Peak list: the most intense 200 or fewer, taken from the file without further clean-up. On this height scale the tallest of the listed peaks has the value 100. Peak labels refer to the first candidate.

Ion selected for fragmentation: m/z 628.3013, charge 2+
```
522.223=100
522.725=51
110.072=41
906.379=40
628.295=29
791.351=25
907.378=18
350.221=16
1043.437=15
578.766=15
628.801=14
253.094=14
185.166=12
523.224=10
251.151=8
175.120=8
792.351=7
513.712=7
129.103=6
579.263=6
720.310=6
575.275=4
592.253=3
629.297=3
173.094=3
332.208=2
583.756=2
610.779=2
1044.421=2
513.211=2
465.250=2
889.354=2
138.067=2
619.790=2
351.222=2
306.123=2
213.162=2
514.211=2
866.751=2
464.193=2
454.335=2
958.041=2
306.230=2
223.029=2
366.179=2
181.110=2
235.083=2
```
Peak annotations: 110.072 = imm H, 175.120 = y(1), 185.166 = a(2), 213.162 = b(2), 251.151 = int(LH), 253.094 = int(HD), 332.208 = b(3)-H2O, 350.221 = b(3), 351.222 = b(3) iso1, 366.179 = int(LHD), 464.193 = y(3), 465.250 = b(4), 513.712 = y(8)-NH3^2+, 514.211 = y(8)-NH3^2+ iso1, 522.223 = y(8)^2+, 522.725 = y(8)^2+ iso1, 523.224 = y(8)^2+ iso2, 578.766 = y(9)^2+, 579.263 = y(9)^2+ iso1, 592.253 = y(4), 619.790 = precursor-NH3^2+, 628.295 = precursor^2+, 628.801 = precursor^2+ iso1, 629.297 = precursor^2+ iso2, 720.310 = y(5), 791.351 = y(6), 792.351 = y(6) iso1, 889.354 = y(7)-NH3, 906.379 = y(7), 907.378 = y(7) iso1, 1043.437 = y(8)
Candidate peptides:
* VLHDAQQQ(deam)C(cam)R, probability 90%
* VLHDAQQ(deam)QC(cam)R, probability 5%
Modified residues: deamidation on Q8 and carbamidomethylation on C9 | Formula: C50H82N18O18S | Error: +8.4 ppm | Explained intensity: 93% | Bonds covered: 8 of 9 | Neutral mass: 1254.588 Da

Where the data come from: Material from Homo sapiens was analysed. Experimental condition: method: Q Exactive, LC-MS/MS. Protein cleavage by trypsin. Precursors were fragmented using HCD.